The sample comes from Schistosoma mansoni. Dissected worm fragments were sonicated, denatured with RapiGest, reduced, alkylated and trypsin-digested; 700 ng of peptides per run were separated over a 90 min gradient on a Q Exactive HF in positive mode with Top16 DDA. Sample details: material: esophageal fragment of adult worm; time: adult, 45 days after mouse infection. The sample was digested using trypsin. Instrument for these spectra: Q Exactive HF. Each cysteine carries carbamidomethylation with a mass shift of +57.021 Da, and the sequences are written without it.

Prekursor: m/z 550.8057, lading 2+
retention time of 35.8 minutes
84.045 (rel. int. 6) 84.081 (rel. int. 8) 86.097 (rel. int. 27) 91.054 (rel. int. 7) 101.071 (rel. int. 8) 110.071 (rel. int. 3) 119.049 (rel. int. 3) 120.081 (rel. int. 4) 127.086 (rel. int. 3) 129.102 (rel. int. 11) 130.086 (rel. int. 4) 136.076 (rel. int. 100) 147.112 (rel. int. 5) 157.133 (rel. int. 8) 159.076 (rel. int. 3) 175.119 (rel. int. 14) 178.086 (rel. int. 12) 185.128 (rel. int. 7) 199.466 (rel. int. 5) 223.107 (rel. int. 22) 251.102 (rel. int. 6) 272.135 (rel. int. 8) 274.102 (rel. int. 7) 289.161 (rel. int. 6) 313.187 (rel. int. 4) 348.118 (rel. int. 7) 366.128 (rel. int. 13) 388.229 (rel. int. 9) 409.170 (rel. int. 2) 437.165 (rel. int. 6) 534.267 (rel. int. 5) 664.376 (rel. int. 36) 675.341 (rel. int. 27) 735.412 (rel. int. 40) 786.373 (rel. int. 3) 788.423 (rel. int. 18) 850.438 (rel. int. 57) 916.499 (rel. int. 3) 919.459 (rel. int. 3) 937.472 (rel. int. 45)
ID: LAQLGESNLR
Match probability: 85%
Alternatives: none
Modifications: none
Chemical formula: C46H81N15O16
Monoisotopic mass: 1099.5986 Da
Mass error: -1.6 ppm
Matched intensity: 21%
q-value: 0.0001
Measured neutral mass: 1099.597 Da
Order not shown by the fragments: L1-A2, G5-L9
Peak identities:
84.045 (rel. int. 6)[Imm-E-H2O] 84.081 (rel. int. 8)[n/a] 86.097 (rel. int. 27)[Imm-L/I] 91.054 (rel. int. 7)[n/a] 101.071 (rel. int. 8)[Imm-Q] 110.071 (rel. int. 3)[n/a] 119.049 (rel. int. 3)[n/a] 120.081 (rel. int. 4)[n/a] 127.086 (rel. int. 3)[n/a] 129.102 (rel. int. 11)[n/a] 130.086 (rel. int. 4)[n/a] 136.076 (rel. int. 100)[n/a] 147.112 (rel. int. 5)[n/a] 157.133 (rel. int. 8)[a2] 159.076 (rel. int. 3)[n/a] 175.119 (rel. int. 14)[y1] 178.086 (rel. int. 12)[n/a] 185.128 (rel. int. 7)[b2] 199.466 (rel. int. 5)[n/a] 223.107 (rel. int. 22)[n/a] 251.102 (rel. int. 6)[n/a] 272.135 (rel. int. 8)[n/a] 274.102 (rel. int. 7)[n/a] 289.161 (rel. int. 6)[n/a] 313.187 (rel. int. 4)[b3] 348.118 (rel. int. 7)[n/a] 366.128 (rel. int. 13)[n/a] 388.229 (rel. int. 9)[n/a] 409.170 (rel. int. 2)[n/a] 437.165 (rel. int. 6)[n/a] 534.267 (rel. int. 5)[n/a] 664.376 (rel. int. 36)[n/a] 675.341 (rel. int. 27)[y6] 735.412 (rel. int. 40)[n/a] 786.373 (rel. int. 3)[n/a] 788.423 (rel. int. 18)[y7] 850.438 (rel. int. 57)[n/a] 916.499 (rel. int. 3)[n/a] 919.459 (rel. int. 3)[n/a] 937.472 (rel. int. 45)[n/a]
Another precursor seems to contribute: YSDAIYVNR, charge 2, m/z 550.77; its peaks: b2 (251.10), y2 (289.16), b3 (366.13), y3 (388.23), b4 (437.17), y5 (664.38), y6 (735.41), y7 (850.44), y8 (937.47)